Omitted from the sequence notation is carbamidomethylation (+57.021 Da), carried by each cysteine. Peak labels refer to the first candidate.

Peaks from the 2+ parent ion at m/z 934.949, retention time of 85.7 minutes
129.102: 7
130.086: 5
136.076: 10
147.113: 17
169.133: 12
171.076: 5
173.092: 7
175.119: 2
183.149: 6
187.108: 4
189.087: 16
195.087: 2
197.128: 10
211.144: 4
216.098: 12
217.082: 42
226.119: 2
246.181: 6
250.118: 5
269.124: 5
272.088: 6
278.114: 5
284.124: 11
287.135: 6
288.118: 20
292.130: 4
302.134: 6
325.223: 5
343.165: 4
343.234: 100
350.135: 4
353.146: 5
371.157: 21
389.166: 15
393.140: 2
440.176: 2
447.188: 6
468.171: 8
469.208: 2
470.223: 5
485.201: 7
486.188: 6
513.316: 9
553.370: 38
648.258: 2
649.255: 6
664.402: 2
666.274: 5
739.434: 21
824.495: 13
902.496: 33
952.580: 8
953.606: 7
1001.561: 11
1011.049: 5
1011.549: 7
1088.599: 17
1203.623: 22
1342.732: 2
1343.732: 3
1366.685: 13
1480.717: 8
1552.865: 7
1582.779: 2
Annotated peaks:
129.102: y(1)-H2O
130.086: y(1)-NH3
136.076: immonium Y
147.113: y(1)
169.133: int(PV-CO)
173.092: int(AT)
183.149: int(PI-CO)
187.108: int(SV)
189.087: a(2)
197.128: int(PV)
211.144: int(PI)
216.098: int(TN)
217.082: b(2)
246.181: y(2)
250.118: int(NY-CO)
269.124: int(ATN-H2O)
278.114: int(NY)
284.124: int(GEP)
287.135: int(ATN)
288.118: b(3)
302.134: int(EAT)
325.223: y(3)-H2O
343.234: y(3)
350.135: int(YGE)
371.157: b(4)-H2O
389.166: b(4)
393.140: int(NYD)
447.188: int(YGEP)
485.201: b(5)-H2O
553.370: y(5)
648.258: b(6)-H2O
664.402: y(6)-H2O
666.274: b(6)
739.434: y(7)
902.496: y(8)
1001.561: y(9)
1088.599: y(10)
1203.623: y(11)
1366.685: y(12)
1480.717: y(13)
Top candidate: SEATNYDSVYGEPIPVK
Confidence: almost certain, 99%
Formula: C83H125N19O30
Calculated mass: 1867.8840 Da
Bond coverage: 13 of 16
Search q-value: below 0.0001
Measured neutral mass: 1867.883 Da
Order taken from the database: S1-E2, G11-E12, P13-I14

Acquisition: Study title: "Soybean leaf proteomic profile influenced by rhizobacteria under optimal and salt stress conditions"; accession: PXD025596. This one is from Glycine max. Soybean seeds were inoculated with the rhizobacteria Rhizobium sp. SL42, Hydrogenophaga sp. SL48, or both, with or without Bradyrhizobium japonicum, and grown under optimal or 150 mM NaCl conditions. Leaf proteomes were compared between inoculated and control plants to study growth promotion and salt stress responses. Conditions of this sample: material: leaf; setting: growth chamber, vermiculite; time: 28 days after planting. The digest was prepared with trypsin. Acquisition was done on Q Exactive HF.